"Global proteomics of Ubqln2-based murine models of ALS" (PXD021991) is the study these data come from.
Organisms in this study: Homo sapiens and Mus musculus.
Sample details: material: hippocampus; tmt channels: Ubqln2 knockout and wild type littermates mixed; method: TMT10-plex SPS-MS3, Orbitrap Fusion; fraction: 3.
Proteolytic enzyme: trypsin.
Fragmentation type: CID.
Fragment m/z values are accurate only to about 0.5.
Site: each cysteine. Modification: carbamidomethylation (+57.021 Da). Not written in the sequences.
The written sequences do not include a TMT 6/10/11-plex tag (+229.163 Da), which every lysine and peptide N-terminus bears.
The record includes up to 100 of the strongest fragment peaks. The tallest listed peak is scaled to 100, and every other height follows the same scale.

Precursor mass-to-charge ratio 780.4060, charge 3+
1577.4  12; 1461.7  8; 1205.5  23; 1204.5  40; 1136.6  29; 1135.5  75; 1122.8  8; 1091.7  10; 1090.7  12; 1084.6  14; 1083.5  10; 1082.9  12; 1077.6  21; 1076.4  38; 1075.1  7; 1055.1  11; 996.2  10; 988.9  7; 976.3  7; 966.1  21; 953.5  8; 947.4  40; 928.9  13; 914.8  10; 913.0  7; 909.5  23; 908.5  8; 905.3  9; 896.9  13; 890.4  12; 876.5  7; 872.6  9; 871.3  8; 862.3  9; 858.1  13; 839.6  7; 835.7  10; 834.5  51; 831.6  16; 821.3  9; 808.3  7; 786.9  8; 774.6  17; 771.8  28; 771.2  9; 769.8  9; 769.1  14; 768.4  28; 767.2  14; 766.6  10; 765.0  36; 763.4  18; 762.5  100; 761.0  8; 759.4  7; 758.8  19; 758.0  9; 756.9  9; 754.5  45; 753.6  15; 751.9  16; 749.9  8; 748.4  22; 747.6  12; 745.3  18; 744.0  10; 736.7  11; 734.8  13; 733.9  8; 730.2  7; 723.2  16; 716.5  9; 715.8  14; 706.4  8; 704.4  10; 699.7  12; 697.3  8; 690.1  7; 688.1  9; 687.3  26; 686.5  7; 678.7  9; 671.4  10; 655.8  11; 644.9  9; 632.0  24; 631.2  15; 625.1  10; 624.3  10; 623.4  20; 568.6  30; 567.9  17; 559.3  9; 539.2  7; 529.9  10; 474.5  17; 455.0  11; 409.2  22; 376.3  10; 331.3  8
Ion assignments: 409.2 is y3, 762.5 is y6, 909.5 is y7, 1135.5 is y9, 568.6 is y9++, 697.3 is y11++, 753.6 is y12++, 862.3 is y14++, 559.3 is b3, 687.3 is b5, 834.5 is b6, 947.4 is b7, 1076.4 is b8, 1204.5 is b9, 715.8 is b11++, 966.1 is b15++, 1082.9 is b17++, 774.6 is precursor-H2O+++, 688.1 is b5 isotope, 763.4 is y6 isotope, 835.7 is b6 isotope, 1077.6 is b8 isotope, 1136.6 is y9 isotope, 1205.5 is b9 isotope
Candidates, best first:
* SLEGAFLEQPEFPQQPHR (secure, 99%)
PTMs: only the fixed ones
Elemental formula: C103[13C]4H160N27[15N]O31
Monoisotopic mass: 2338.1909 Da
Precursor mass error: +2.3 ppm
Bond coverage: 11 of 17
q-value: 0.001
Protein: RIMS-binding protein 2 (Rimbp2, A0A571BDA2)
Species: Mus musculus
Precursor neutral mass: 2338.196 Da
Order not fixed by the main ion series: S1-E3, P10-E11, P13-Q15, P16-H17